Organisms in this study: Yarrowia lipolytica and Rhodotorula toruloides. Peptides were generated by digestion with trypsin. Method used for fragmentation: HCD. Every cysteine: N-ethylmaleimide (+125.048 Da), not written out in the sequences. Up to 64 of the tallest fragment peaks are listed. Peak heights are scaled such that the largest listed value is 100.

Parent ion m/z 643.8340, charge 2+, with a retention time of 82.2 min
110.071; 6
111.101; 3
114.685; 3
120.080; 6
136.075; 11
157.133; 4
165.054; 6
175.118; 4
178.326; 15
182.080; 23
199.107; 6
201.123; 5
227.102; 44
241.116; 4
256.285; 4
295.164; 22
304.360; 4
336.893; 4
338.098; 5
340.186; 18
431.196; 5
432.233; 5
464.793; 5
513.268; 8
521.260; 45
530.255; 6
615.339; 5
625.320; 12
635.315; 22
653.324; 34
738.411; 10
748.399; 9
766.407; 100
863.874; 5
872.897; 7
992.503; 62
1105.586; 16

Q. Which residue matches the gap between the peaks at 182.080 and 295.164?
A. The separation is 113.084, consistent with leucine or isoleucine (L/I) at residue mass 113.084.

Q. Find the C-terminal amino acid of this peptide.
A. Tyrosine [Y].

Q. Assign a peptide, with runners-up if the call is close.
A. SHLDSLLPELY
Confidence in the match: 99%
Also possible: none

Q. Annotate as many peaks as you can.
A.
ion	m/z
y1	182.080
y2	295.164
y4	521.260
b6	653.324
b7	766.407
b8^2+	432.233
b9	992.503
b10	1105.586
b7-H2O	748.399
a7	738.411
parent-NH3^2+	635.315
int(PE-CO)	199.107
int(SL)	201.123
int(PE)	227.102
int(LPE)	340.186
H immonium	110.071
Y immonium	136.075

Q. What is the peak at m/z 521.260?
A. Assignment for m/z 521.260: y4, i.e. the last 4 residues (PELY), charge 1+.

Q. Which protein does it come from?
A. RHTO0S33e00408g1_1 (RHTO0S_33e00408g, A0A061BRU9, Rhodotorula toruloides), residues 1106 to 1116 (shared; other genes: 2).

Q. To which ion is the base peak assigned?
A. Ion b7 is the peak at m/z 766.407: the first 7 residues (SHLDSLL), charge 1+.

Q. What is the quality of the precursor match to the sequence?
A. m/z (calc) = 643.8350; error = -1.5 ppm.